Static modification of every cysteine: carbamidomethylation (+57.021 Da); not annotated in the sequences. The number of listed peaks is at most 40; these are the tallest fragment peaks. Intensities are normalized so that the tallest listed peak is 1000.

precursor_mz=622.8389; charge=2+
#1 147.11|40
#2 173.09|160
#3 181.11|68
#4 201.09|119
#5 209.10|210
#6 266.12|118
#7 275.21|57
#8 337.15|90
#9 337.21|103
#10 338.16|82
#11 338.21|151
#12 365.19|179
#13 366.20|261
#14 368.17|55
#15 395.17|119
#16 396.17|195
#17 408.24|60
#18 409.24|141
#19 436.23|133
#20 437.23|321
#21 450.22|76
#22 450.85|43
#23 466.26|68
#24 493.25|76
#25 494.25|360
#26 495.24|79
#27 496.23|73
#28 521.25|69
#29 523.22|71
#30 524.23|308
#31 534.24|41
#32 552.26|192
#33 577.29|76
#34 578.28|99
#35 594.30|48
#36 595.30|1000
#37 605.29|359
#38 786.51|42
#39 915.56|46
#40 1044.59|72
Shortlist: {"AEEEADLVIKK": "90%"}
Mods: none; Elemental formula: C54H93N13O20; Calculated monoisotopic mass: 1243.6660 Da; Precursor mass error: -2.2 ppm; Share of listed intensity explained: 8%; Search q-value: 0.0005; Precursor neutral mass: 1243.663 Da; Order taken from the database: A1-E2, A5-I9
Marked peaks: 147.11: y1, 173.09: a2, 201.09: b2, 275.21: y2, 786.51: y7, 1044.59: y9

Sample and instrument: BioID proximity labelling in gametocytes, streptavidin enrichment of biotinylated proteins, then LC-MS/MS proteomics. Experimental condition: organism: Plasmodium falciparum. The protein sample was treated with trypsin for digestion. Fragmentation technique: HCD.